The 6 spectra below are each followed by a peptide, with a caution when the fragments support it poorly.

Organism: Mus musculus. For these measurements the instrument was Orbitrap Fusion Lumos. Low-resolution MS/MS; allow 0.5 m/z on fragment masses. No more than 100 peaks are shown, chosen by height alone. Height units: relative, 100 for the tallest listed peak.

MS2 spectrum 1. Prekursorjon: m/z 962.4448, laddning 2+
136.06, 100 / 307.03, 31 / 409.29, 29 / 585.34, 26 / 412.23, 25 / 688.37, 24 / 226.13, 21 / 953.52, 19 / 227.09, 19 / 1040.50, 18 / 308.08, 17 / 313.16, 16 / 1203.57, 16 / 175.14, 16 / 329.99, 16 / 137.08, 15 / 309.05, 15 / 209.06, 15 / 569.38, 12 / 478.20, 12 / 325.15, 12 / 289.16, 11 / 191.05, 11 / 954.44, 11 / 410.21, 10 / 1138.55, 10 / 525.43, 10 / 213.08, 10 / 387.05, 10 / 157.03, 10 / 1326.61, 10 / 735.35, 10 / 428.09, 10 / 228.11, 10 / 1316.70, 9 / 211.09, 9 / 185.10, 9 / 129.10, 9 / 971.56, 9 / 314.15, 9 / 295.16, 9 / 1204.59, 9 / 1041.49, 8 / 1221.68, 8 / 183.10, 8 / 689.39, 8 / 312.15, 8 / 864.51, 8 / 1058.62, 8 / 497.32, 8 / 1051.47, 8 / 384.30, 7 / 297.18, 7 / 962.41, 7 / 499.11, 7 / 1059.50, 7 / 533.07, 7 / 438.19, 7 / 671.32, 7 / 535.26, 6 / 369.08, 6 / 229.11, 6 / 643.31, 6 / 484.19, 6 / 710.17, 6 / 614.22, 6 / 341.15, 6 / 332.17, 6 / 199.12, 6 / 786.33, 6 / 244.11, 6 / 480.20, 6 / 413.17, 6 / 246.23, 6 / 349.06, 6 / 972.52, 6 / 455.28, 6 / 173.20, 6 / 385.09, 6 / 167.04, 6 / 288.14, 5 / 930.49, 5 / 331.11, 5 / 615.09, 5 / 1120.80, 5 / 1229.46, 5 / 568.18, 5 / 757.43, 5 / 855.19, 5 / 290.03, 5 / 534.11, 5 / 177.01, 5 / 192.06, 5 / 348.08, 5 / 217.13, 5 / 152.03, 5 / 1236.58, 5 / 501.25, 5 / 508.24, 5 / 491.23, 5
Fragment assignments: 136.06 -> Y immonium; 157.03 -> a2 or y1-H2O; 167.04 -> b2-H2O; 175.14 -> y1; 185.10 -> b2; 295.16 -> b3-H2O or y2-NH3; 312.15 -> y2; 313.16 -> b3; 384.30 -> a4; 409.29 -> y3; 410.21 -> y3 isotope; 412.23 -> b4; 413.17 -> b4 isotope; 478.20 -> y4-H3PO4; 497.32 -> a5; 508.24 -> b5-NH3; 525.43 -> b5; 688.37 -> b6 or y6-H3PO4; 786.33 -> y6; 971.56 -> b9; 972.52 -> b9 isotope; 1040.50 -> b10-H3PO4; 1041.49 -> b10-H3PO4 isotope; 1051.47 -> y9-H3PO4; 1138.55 -> b10 or y10-H3PO4; 1236.58 -> y10
Suggested sequence: SPQVLYSPVS[Phospho]PLS[Phospho]PHR [moderate, 70%]; or SPQVLYS[Phospho]PVSPLS[Phospho]PHR [very weak, 20%]
Positional isomers that this scan does not fully resolve.

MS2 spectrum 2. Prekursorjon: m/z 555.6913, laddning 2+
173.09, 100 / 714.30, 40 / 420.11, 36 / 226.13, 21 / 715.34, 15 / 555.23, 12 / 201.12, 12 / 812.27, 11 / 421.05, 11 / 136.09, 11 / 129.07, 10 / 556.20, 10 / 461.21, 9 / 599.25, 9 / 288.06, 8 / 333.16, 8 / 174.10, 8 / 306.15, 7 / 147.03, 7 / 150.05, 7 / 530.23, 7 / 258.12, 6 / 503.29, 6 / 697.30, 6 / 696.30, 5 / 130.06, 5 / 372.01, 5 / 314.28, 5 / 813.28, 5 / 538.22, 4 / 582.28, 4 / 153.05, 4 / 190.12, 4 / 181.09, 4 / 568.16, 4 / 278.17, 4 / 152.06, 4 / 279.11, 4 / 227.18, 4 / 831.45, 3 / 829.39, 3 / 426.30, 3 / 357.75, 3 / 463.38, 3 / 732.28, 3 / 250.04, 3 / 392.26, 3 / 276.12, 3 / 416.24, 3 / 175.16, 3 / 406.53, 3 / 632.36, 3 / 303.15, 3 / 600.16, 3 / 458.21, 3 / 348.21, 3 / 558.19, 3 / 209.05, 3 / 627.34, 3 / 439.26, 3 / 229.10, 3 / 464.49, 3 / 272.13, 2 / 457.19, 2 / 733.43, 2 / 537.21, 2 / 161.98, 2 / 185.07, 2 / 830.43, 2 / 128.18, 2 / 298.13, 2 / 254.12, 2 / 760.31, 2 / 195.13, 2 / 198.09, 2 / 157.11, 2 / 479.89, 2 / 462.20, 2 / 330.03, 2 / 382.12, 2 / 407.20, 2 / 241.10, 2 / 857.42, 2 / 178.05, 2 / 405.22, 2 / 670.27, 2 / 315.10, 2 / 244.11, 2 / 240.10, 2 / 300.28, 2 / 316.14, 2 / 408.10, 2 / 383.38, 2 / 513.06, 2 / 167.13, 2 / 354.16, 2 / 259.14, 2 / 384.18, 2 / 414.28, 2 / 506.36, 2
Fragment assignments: 129.07 -> y1-H2O; 147.03 -> y1; 276.12 -> y2; 298.13 -> b3-H3PO4; 333.16 -> y3; 461.21 -> y5; 462.20 -> y5 isotope; 530.23 -> y6-H3PO4; 732.28 -> y8-H3PO4; 812.27 -> y8-H2O
Suggested sequence: S[Phospho]LDSS[Phospho]GAGEK [moderate, 70%]; or S[Phospho]LDS[Phospho]SGAGEK [very weak, 15%]; or SLDS[Phospho]S[Phospho]GAGEK [very weak, 10%]
Positional isomers that this scan does not fully resolve.

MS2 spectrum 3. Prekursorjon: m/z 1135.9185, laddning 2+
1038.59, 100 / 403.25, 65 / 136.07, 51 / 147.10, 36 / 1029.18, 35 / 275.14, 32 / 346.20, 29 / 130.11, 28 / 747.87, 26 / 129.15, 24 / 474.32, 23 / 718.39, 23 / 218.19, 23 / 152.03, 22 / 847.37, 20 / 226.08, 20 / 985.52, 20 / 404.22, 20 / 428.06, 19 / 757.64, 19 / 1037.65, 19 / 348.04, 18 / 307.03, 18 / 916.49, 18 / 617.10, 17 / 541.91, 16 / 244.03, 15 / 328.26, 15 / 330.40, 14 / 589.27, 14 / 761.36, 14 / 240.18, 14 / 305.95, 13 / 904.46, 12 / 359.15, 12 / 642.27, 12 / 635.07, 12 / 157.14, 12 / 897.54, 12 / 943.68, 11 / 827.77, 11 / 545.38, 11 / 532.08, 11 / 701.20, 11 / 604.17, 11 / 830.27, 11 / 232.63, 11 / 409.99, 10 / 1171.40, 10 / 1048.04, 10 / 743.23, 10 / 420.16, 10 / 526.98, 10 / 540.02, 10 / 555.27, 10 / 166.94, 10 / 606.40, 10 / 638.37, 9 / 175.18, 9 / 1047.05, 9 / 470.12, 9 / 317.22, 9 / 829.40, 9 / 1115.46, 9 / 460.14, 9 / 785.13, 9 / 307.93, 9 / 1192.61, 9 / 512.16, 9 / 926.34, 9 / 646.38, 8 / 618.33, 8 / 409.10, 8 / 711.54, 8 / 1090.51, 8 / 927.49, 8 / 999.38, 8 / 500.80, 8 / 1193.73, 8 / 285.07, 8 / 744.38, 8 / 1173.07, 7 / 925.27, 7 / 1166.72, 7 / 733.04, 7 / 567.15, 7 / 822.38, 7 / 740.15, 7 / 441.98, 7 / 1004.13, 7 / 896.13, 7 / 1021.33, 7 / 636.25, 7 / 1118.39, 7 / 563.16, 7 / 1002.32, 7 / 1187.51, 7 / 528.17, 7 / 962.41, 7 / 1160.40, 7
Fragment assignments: 129.15 -> y1-H2O; 130.11 -> y1-NH3; 147.10 -> y1; 175.18 -> a2; 218.19 -> y2; 275.14 -> y3; 328.26 -> y4-H2O; 346.20 -> y4; 359.15 -> b3; 403.25 -> y5; 404.22 -> y5 isotope; 460.14 -> a4; 470.12 -> b4-H2O; 474.32 -> y6; 545.38 -> y7; 589.27 -> a5; 646.38 -> y8; 701.20 -> b6-NH3; 718.39 -> b6; 827.77 -> y16++; 829.40 -> b7-H2O; 830.27 -> b7-NH3; 847.37 -> b7; 904.46 -> y10; 1090.51 -> y12
Suggested sequence: SDREETES[Phospho]S[Phospho]EGEETAAGAGAK [very strong, 98%]

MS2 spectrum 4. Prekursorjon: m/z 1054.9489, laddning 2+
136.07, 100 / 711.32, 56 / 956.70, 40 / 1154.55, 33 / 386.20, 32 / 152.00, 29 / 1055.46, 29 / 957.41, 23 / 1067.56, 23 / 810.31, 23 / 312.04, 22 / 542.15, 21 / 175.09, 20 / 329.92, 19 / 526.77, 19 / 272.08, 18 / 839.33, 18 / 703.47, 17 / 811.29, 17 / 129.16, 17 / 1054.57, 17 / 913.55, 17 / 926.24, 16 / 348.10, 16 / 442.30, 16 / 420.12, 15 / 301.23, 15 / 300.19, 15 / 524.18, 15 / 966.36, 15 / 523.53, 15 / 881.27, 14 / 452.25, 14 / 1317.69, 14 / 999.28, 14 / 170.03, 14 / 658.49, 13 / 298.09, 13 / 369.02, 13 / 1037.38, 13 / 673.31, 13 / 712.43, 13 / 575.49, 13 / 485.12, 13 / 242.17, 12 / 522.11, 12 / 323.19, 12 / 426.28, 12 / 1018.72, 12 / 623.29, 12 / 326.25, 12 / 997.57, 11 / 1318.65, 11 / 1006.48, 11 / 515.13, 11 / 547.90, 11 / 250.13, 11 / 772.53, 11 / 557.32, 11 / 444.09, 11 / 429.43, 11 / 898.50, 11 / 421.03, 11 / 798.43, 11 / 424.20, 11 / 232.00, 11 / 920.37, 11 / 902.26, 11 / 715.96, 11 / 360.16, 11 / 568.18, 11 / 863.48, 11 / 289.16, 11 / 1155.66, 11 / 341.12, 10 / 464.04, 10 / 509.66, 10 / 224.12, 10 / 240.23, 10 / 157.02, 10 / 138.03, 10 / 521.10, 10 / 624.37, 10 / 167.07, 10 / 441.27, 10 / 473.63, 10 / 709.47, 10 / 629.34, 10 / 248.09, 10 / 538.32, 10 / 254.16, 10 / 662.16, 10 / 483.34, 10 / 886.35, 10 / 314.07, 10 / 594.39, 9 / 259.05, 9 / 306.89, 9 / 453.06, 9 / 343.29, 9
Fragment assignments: 136.07 -> Y immonium; 157.02 -> b2-H3PO4; 175.09 -> y1; 254.16 -> b3-H3PO4; 272.08 -> y2-NH3; 289.16 -> y2; 341.12 -> b4-H3PO4; 386.20 -> y3; 515.13 -> y4; 522.11 -> b5-H2O; 711.32 -> y6; 712.43 -> y6 isotope; 810.31 -> y7; 1067.56 -> y9; 1154.55 -> y10; 1155.66 -> y10 isotope; 1317.69 -> y11; 1318.65 -> y11 isotope
Suggested sequence: SS[Phospho]PSTDHYSQEVPVEPNR [weak, 50%]; or S[Phospho]SPSTDHYSQEVPVEPNR [very weak, 30%]; or SSPS[Phospho]TDHYSQEVPVEPNR [very weak, 15%]
Positional isomers that this scan does not fully resolve.

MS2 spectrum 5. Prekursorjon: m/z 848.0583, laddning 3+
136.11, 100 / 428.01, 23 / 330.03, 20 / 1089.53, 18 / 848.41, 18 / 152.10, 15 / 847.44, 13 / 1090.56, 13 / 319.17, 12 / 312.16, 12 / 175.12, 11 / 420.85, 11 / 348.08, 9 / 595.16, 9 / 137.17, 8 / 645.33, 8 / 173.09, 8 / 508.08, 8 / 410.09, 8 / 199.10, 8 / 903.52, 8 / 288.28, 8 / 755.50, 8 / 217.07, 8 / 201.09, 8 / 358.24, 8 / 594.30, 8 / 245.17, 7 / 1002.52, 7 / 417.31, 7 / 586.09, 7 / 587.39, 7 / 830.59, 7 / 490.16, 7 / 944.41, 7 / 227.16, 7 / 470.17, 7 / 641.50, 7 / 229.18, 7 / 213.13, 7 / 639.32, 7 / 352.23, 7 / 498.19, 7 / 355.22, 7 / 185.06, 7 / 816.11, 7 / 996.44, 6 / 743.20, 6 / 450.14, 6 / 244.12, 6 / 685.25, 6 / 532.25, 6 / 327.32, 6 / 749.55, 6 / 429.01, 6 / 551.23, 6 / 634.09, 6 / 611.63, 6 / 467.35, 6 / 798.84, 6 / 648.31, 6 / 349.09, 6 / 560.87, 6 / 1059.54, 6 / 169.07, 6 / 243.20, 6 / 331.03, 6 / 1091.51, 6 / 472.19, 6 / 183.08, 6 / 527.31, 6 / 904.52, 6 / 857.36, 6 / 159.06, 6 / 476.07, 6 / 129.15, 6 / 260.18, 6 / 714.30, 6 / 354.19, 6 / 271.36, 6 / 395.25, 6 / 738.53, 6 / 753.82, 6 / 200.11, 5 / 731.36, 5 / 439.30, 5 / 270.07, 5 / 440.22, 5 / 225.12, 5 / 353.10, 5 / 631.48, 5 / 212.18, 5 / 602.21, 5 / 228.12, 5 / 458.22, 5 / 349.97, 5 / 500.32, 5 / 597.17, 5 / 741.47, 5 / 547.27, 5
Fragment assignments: 173.09 -> a2; 175.12 -> y1; 183.08 -> b2-H2O; 201.09 -> b2; 288.28 -> y2; 417.31 -> y3; 532.25 -> y4; 645.33 -> y5; 903.52 -> y7; 904.52 -> y7 isotope; 944.41 -> b10-H3PO4; 1002.52 -> y8; 1089.53 -> y9; 1090.56 -> y9 isotope
Suggested sequence: SLS[Phospho]AGSDSEQLANISVEELDEIR [moderate, 65%]; or S[Phospho]LSAGSDSEQLANISVEELDEIR [very weak, 20%]; or SLSAGS[Phospho]DSEQLANISVEELDEIR [very weak, 10%]; or SLSAGSDS[Phospho]EQLANISVEELDEIR [very weak, 5%]
Positional isomers that this scan does not fully resolve.

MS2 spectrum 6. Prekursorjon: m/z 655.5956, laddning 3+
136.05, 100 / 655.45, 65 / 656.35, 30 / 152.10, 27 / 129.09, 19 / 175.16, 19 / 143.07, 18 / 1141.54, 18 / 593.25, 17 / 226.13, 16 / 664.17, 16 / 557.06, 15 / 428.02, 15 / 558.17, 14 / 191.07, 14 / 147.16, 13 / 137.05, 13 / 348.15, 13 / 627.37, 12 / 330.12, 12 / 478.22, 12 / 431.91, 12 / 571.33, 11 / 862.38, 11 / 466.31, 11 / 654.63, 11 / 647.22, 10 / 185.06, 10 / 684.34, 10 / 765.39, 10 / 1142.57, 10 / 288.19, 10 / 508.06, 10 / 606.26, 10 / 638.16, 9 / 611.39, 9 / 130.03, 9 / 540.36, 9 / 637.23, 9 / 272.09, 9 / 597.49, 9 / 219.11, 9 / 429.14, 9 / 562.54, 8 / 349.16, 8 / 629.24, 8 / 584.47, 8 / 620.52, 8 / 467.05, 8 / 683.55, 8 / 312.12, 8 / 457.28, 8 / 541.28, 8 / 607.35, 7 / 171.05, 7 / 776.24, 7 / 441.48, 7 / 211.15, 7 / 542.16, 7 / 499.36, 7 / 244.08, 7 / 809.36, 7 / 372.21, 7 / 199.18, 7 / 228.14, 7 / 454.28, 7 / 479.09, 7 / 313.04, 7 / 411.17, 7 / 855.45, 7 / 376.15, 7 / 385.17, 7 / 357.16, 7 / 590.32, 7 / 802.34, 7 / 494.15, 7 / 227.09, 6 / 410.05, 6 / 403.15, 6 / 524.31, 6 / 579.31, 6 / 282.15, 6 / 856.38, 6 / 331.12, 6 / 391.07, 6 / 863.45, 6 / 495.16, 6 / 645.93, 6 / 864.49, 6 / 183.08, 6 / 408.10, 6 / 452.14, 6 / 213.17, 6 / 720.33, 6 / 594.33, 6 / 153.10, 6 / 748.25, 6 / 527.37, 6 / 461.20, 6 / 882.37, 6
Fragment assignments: 175.16 -> y1; 191.07 -> a2; 219.11 -> b2; 349.16 -> y3; 403.15 -> b4-H3PO4; 431.91 -> y8++; 461.20 -> y4-NH3; 466.31 -> y9-H3PO4++; 478.22 -> y4; 571.33 -> y11-H3PO4++; 593.25 -> y5; 594.33 -> y5 isotope; 611.39 -> y11-H2O++; 647.22 -> y6-NH3; 664.17 -> y6; 684.34 -> y12++; 765.39 -> y7; 862.38 -> y8; 863.45 -> y8 isotope; 1141.54 -> y11-H3PO4; 1142.57 -> y11-H3PO4 isotope
Suggested sequence: SMS[Phospho]DPKPLS[Phospho]PTADESSR [strong, 90%]; or S[Phospho]MSDPKPLS[Phospho]PTADESSR [very weak, 10%]
Positional isomers that this scan does not fully resolve.